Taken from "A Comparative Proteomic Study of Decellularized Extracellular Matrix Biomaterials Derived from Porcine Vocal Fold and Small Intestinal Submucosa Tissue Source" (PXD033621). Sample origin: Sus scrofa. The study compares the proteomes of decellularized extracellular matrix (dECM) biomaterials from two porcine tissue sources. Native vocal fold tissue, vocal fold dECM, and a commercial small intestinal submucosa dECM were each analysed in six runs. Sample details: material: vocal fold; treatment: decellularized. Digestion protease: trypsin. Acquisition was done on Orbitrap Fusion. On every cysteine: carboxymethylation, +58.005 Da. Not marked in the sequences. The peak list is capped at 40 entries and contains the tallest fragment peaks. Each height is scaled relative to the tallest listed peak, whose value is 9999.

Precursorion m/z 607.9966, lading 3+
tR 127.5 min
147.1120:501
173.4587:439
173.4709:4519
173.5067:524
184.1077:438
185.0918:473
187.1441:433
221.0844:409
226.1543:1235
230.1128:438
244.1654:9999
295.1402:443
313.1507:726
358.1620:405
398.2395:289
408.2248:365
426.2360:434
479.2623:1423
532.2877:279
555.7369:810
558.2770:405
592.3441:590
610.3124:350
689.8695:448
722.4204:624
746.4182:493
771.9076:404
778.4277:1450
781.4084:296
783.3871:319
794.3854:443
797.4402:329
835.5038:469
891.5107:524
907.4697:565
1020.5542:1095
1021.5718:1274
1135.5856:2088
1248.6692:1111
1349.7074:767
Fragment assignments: 147.11 is y1; 244.17 is y2; 722.42 is y6; 835.50 is y7; 1021.57 is y8; 689.87 is y11++; 746.42 is y12++; 230.11 is b3; 226.15 is y2-H2O; 313.15 is b4-H2O; 426.24 is b5-H2O; 783.39 is b8-H2O; 610.31 is b11-H2O++; 358.16 is int. LDE; 479.26 is int. HILD
Call: AGTTLDEIWLHILDPK [near certain, 99%]
Modifications: none
Formula: C84H132N20O25
Error: +0.4 ppm
Explained intensity: 50%
Stretches of unproven order: A1-T3, D6-I8, H11-D14